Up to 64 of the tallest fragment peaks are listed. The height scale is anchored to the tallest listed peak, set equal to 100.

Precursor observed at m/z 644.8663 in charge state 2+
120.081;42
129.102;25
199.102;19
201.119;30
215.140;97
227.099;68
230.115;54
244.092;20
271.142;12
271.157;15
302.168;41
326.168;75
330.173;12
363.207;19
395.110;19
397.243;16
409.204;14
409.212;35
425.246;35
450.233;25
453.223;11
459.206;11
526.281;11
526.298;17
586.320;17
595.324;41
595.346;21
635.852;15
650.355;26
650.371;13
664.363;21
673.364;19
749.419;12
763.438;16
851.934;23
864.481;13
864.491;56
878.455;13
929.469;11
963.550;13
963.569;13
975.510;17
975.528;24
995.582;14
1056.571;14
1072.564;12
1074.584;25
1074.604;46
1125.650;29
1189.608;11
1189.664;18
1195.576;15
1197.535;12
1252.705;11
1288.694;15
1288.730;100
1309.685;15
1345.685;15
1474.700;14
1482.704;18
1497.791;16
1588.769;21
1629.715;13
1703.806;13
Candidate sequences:
1) VPEVTVFSKSPV - 0.99
Elemental formula: C60H97N13O18
Theoretical neutral mass: 1287.7075 Da
Share of listed intensity explained: 37%
Bond coverage: 8 of 11
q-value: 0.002
Protein match: HLA class II histocompatibility antigen, DQ alpha 1 chain (HLA-DQA1, P01909)
Residues: 111-122
Species: Homo sapiens
What each peak is: 120.081 (F immonium), 215.140 (y2), 302.168 (y3), 326.168 (b3), 363.207 (internal FSK), 397.243 (a4), 425.246 (b4), 450.233 (internal FSKS), 526.281 (b5), 586.320 (b11++), 595.324 (y11++), 635.852 (parent-H2O++), 664.363 (y6), 673.364 (internal PEVTVF), 763.438 (y7), 864.481 (y8), 963.550 (y9), 1056.571 (b10-H2O), 1074.584 (b10), 1189.664 (y11)

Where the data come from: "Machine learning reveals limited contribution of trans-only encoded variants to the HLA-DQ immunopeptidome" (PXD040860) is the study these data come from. The sample originates from Homo sapiens. Sample conditions: run type: fraction series; strain: IHW09061; material: HLA-homozygous B lymphoblastoid cells; medium: RPMI with 15% fetal bovine serum and sodium pyruvate; extract: HLA-DQ-bound peptides (SPVL3 antibody affinity eluate); fraction: RP-HPLC fraction 21. No protease was used to prepare these peptides. Spectrometer: TripleTOF 5600.